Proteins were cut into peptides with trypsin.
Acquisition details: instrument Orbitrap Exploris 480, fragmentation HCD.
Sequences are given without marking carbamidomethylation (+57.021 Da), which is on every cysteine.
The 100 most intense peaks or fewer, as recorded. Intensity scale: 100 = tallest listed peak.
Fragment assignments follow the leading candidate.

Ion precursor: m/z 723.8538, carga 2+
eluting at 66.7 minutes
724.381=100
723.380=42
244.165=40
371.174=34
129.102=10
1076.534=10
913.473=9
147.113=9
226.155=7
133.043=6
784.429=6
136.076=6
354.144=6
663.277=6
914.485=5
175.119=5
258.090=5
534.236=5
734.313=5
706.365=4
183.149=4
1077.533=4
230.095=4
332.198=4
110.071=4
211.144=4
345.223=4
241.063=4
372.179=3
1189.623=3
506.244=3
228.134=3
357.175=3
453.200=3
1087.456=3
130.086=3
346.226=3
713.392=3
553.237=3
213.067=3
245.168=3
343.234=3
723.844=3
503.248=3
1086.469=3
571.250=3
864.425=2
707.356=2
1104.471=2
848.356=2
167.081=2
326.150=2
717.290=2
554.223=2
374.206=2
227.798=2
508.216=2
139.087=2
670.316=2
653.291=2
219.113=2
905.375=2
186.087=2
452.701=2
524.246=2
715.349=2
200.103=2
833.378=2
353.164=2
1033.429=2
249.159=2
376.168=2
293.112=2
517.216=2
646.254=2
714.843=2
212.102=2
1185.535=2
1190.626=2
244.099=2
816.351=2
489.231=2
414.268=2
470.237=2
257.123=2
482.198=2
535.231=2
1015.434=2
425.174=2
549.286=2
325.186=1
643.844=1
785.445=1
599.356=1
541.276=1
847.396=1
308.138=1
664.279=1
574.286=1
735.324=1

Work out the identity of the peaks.
147.113,y1 +K
244.165,y2 +P
343.234,y3 +V
414.268,y4 +A
599.356,y6 +GQ
713.392,y7 +N
784.429,y8 +A
913.473,y9 +E
1076.534,y10 +Y
1189.623,y11 +L
643.844,y12²⁺ +P
258.090,b2 +CP
371.174,b3 +L
534.236,b4 +Y
663.277,b5 +E
734.313,b6 +A
848.356,b7 +N
905.375,b8 +G
1033.429,b9 +Q
1104.471,b10 +A
129.102,y1-H2O
130.086,y1-NH3
226.155,y2-H2O
353.164,b3-H2O
1015.434,b9-H2O
1086.469,b10-H2O
1087.456,b10-NH3
1185.535,b11-H2O
133.043,a1
230.095,a2
506.244,a4
714.843,prec-H2O²⁺
715.349,prec-NH3²⁺
183.149,int. PL-CO
186.087,int. AN
200.103,int. QA
211.144,int. PL
257.123,int. GQA
293.112,int. YE
374.206,int. PLY
503.248,int. PLYE
574.286,int. PLYEA
136.076,imm Y
245.168,y2 iso1
372.179,b3 iso1
664.279,b5 iso1
1077.533,y10 iso1
1190.626,y11 iso1

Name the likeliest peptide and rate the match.
  CPLYEANGQAVPK (firm)